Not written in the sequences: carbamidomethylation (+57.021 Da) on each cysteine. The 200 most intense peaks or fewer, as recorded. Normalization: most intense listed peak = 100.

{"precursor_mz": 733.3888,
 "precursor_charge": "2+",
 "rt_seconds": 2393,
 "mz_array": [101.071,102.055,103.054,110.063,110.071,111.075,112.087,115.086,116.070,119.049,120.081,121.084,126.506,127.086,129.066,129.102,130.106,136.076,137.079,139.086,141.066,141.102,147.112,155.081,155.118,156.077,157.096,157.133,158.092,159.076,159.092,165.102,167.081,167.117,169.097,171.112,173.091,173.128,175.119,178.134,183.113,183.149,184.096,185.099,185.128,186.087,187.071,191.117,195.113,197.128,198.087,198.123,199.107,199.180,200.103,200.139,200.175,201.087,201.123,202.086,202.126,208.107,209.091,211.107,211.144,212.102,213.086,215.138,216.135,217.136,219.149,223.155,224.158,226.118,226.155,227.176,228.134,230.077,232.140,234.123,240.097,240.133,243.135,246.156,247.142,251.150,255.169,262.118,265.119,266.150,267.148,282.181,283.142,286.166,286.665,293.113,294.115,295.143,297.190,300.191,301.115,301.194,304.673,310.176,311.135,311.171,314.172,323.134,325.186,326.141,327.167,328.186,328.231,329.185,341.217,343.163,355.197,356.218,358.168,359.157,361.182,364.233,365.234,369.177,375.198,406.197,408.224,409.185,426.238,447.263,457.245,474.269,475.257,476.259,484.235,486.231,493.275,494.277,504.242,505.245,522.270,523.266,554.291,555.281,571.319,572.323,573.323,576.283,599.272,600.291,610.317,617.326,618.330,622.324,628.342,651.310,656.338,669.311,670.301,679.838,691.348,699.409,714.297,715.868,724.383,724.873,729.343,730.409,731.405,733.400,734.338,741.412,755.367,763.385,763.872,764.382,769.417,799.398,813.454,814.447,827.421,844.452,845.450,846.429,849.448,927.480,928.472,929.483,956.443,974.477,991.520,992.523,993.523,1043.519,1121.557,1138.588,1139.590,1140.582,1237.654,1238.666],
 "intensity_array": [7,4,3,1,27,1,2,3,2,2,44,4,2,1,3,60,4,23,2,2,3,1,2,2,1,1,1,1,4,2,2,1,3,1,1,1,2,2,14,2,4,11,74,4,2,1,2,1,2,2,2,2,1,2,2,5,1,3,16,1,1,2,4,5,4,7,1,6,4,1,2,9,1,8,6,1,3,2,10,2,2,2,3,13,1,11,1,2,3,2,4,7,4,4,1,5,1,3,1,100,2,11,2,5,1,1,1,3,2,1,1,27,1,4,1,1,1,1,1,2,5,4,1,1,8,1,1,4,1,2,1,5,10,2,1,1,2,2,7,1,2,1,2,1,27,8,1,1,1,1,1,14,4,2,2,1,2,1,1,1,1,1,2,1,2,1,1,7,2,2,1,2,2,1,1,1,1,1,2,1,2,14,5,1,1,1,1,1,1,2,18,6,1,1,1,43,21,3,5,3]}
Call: K(+100.02)VFFNILEEAR
Posterior probability: 99%
Calculated monoisotopic mass: 1464.7613 Da | Precursor error: +1.2 ppm | Matched intensity: 47% | Bonds covered: 10 of 10 | Species: Mus musculus
Annotation:
102.06: Imm-E
112.09: Imm-R-NH3
120.08: Imm-F
121.08: Imm-F 13C
158.09: y1-NH3
173.09: int(EA-CO)
175.12: y1
199.18: int(IL-CO)
200.14: int(NI-CO)
201.09: int(EA)
201.12: a1
202.13: a1 13C
215.14: int(LE-CO)
219.15: int(VF-CO)
227.18: int(IL)
228.13: int(NI)
234.12: int(FN-CO)
243.14: int(LE)
246.16: y2
247.14: int(VF)
262.12: int(FN)
267.15: int(FF-CO)
295.14: int(FF)
300.19: a2
301.19: a2 13C
310.18: b2-H2O
328.19: b2
341.22: int(NIL)
356.22: int(ILE)
358.17: y3-NH3
375.20: y3
409.19: int(FFN)
447.26: a3
457.25: b3-H2O
475.26: b3
476.26: b3 13C
486.23: y4-H2O
504.24: y4
505.25: y4 13C
522.27: int(FFNI)
617.33: y5
618.33: y5 13C
622.32: b4
724.38: precursor-H2O^2
724.87: precursor-NH3^2
730.41: y6
827.42: y7-NH3
844.45: y7
845.45: y7 13C
849.45: b6
991.52: y8
992.52: y8 13C
993.52: y8 13C2
1121.56: y9-NH3
1138.59: y9
1139.59: y9 13C
1237.65: y10
1238.67: y10 13C

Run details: Sample origin: Mus musculus. Peptides were generated by digestion with trypsin. Fragmentation by HCD; spectra measured on Q Exactive HF.